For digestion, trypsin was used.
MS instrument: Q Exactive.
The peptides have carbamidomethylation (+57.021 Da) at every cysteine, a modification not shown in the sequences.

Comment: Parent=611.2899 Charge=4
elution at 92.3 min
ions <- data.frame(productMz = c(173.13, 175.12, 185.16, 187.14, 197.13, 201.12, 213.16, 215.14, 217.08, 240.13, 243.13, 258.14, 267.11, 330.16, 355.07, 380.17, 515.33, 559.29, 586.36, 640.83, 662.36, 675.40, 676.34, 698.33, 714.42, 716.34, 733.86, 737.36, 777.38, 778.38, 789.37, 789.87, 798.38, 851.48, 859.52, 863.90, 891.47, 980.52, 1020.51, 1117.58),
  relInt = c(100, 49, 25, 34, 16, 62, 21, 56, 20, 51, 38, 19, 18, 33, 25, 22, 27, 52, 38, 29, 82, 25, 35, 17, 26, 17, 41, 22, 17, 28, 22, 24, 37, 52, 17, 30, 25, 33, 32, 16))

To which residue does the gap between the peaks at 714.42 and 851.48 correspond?
A difference of 137.06 is observed; it matches histidine (H), residue mass 137.06.

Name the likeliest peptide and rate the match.
EKLESEMEDAYHEHQANLLR
Certainty: very strong
Next best: none found

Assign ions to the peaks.
y1 +R	175.12
y4 +NLL	515.33
y5 +A	586.36
y6 +Q	714.42
y7 +H	851.48
y8 +E	980.52
y9 +H	1117.58
y9²⁺	559.29
y10²⁺ +Y	640.83
y11²⁺ +A	676.34
y12²⁺ +D	733.86
y13²⁺ +E	798.38
y14²⁺ +M	863.90
b2 +EK	258.14
b6	716.34
y13-H2O²⁺	789.37
b2-H2O	240.13
b6-H2O	698.33
LE-CO internal	215.14
ES internal	217.08
LE internal	243.13
HE internal	267.11
LES internal	330.16
y13-H2O²⁺ isotope	789.87

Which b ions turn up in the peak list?
b2 and b6.

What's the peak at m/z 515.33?
It is y4 at m/z 515.33: the last 4 residues (NLLR), charge 1+.

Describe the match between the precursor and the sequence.
m/z calculated: 611.2893. Resulting error: +1.0 ppm.

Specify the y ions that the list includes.
y1, y4, y5, y6, y7, y8, y9, y10, y11, y12, y13 and y14.